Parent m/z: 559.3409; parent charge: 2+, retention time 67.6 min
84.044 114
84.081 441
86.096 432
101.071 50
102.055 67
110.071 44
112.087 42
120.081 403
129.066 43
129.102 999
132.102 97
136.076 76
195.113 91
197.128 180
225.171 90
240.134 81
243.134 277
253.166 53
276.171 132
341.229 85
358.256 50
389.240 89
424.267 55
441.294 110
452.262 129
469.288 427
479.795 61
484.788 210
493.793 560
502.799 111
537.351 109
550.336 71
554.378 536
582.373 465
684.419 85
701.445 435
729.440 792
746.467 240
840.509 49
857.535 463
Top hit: RLAQIFKEI
Confidence in the match: 0.99
Mods: none
Theoretical neutral mass: 1116.6655 Da
Mass error: +1.5 ppm
Share of listed intensity explained: 74%
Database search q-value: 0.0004
Protein match: Histone-lysine N-methyltransferase ASH1L (ASH1L, Q9NR48)
Position in protein: 2444-2452
Residues the ladder does not order: R1-A3
Ion assignments:
- 84.044: immonium E-18
- 84.081: immonium K-17
- 86.096: immonium L/I
- 101.071: immonium Q
- 102.055: immonium E
- 112.087: immonium R-17
- 120.081: immonium F
- 132.102: y1
- 243.134: y2-18
- 253.166: b2-17
- 276.171: FK internal
- 341.229: b3
- 389.240: y3
- 441.294: a4
- 452.262: b4-17
- 469.288: b4
- 484.788: b8-18^2
- 493.793: b8^2
- 550.336: precursor-18^2
- 554.378: a5
- 582.373: b5
- 701.445: a6
- 729.440: b6
- 840.509: b7-17
- 857.535: b7

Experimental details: In terms of species, the sample is from Homo sapiens. Experimental condition: run type: fraction series; strain: SK-N-MC expressing HLA-A*02:01; material: cells; health: Ewing sarcoma; treatment: interferon gamma; dose: 100 IU/mL; time: 24 h; extract: HLA class I peptides (bb7.2 immunoprecipitation); fraction: 7. The samples were not digested with a protease. The fragmentation method was HCD, and the measurements were made on Orbitrap Fusion.